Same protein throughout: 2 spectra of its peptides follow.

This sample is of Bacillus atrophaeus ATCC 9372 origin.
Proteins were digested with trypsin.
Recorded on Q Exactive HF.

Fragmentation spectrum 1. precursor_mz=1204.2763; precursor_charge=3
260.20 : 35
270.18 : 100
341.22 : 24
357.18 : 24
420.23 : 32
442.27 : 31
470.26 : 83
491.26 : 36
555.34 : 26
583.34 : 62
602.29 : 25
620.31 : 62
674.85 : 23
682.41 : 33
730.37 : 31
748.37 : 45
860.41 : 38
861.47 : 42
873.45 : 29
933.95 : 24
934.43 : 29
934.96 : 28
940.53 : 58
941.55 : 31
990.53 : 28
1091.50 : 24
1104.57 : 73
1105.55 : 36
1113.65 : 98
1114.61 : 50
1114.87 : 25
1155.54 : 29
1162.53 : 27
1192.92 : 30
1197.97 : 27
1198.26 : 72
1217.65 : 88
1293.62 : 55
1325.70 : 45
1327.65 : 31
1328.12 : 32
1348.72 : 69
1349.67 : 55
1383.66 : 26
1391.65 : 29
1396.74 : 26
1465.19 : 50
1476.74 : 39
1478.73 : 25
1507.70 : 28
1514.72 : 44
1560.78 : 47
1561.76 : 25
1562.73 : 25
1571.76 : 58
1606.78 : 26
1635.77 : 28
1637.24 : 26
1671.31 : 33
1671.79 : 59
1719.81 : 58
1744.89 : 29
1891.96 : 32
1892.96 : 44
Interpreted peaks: 260.20 (y2 +IK), 420.23 (y3 +C(+57.02)), 491.26 (y4 +A), 620.31 (y5 +E), 861.47 (y7 +LK), 990.53 (y8 +E), 1104.57 (y9 +N), 1217.65 (y10 +L), 1348.72 (y11 +M), 674.85 (y11(2+)), 1476.74 (y12 +Q), 1719.81 (y14 +NE), 860.41 (y14(2+)), 933.95 (y15(2+) +F), 1327.65 (y22(2+)), 1391.65 (y23(2+) +Q), 1465.19 (y24(2+) +F), 1514.72 (y25(2+) +V), 1635.77 (y27(2+) +EI), 1671.31 (y28(2+) +A), 270.18 (b3 +GLV), 341.22 (b4 +A), 470.26 (b5 +E), 583.34 (b6 +I), 682.41 (b7 +V), 1113.65 (b10 +FQR), 1325.70 (b12 +PD), 1396.74 (b13 +A), 1744.89 (b16 +YNA), 1891.96 (b17 +F), 1560.78 (b27(2+)), 602.29 (y5-18), 730.37 (y12-17(2+)), 1562.73 (y26-17(2+)), 940.53 (b9-17), 1198.26 (precursor-18(3+)), 357.18 (int LNE), 1892.96 (b17 isotope)
Match: GLVAEIVFQRPDAYNAFNEQMLNELKEAC(+57.02)IK (99%)

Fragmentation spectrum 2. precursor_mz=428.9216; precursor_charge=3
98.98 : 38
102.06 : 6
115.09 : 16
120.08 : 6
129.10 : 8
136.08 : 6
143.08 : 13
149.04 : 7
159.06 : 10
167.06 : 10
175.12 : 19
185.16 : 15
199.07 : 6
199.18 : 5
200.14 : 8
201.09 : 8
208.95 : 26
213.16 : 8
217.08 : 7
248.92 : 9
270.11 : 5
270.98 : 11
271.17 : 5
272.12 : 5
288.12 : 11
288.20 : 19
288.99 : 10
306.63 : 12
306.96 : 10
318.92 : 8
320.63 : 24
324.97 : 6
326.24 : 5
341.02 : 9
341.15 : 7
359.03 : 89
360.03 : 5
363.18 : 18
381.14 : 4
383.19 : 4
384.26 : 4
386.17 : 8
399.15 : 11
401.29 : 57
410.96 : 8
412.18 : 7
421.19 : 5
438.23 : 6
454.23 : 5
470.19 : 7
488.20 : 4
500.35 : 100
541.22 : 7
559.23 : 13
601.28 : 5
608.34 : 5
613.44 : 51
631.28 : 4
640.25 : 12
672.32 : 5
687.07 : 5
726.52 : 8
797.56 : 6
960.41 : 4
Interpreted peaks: 175.12 (y1 +R), 288.20 (y2 +L), 401.29 (y3 +L), 500.35 (y4 +V), 613.44 (y5 +I), 726.52 (y6 +L), 797.56 (y7 +A), 143.08 (b2 +AA), 272.12 (b3 +E), 488.20 (b5 +SE), 559.23 (b6 +A), 672.32 (b7 +L), 271.17 (y2-17), 384.26 (y3-17), 341.15 (b4-18), 470.19 (b5-18), 541.22 (b6-18), 115.09 (a2), 185.16 (int IV-28), 199.07 (int ES-18), 201.09 (int AE), 213.16 (int IV), 217.08 (int ES), 270.11 (int AES-18), 288.12 (int AES), 326.24 (int LIV), 102.06 (Imm-E)
Match: AAESEALIVLLR (99%)

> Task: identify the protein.
Enoyl-CoA hydratase (BATR1942_02560, A0ABM5LUZ2).

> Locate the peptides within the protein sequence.
GLVAEIVFQRPDAYNAFNEQMLNELKEACIK (10-40), AAESEALIVLLR (41-52).

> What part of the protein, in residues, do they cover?
Covered residues: 43/255 (17%).